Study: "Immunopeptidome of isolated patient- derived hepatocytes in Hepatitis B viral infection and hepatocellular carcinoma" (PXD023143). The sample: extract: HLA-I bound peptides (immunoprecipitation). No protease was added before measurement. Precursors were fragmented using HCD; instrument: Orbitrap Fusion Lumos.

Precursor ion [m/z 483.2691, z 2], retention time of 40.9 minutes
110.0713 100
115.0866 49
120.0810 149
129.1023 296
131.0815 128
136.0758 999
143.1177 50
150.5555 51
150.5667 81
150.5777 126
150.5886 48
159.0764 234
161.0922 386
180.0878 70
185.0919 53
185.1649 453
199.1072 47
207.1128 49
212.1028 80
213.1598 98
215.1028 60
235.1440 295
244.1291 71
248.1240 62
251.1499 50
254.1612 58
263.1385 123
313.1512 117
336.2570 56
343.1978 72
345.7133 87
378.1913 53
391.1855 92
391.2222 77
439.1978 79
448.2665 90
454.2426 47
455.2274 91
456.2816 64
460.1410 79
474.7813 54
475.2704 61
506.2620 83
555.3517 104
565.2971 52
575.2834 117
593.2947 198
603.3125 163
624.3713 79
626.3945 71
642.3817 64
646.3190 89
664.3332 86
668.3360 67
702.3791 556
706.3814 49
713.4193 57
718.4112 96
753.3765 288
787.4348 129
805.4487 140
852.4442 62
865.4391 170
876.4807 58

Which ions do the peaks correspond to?
161.0922 y2+ +AA, 248.1240 y3+ +S, 753.3765 y7+, 852.4442 y8+ +V, 213.1598 b2+ +LV, 456.2816 b4+ +KD, 555.3517 b5+ +V, 718.4112 b6+ +Y, 805.4487 b7+ +S, 876.4807 b8+ +A, 787.4348 b7-H2O+, 185.1649 a2+, 343.1978 internal VKD, 506.2620 internal KDVY, 136.0758 Imm-Y

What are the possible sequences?
1. LVKDVYSAA: 99%

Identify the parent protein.
Influenza virus NS1A-binding protein (IVNS1ABP, Q9Y6Y0), residues 101 to 109.

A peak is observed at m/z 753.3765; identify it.
The peak at m/z 753.3765 is the ion y7+, which here means the last 7 residues (KDVYSAA), charge 1+.

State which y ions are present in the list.
y2, y3, y7 and y8.

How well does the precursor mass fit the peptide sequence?
The deviation from the calculated m/z of 483.2687 is +0.7 ppm.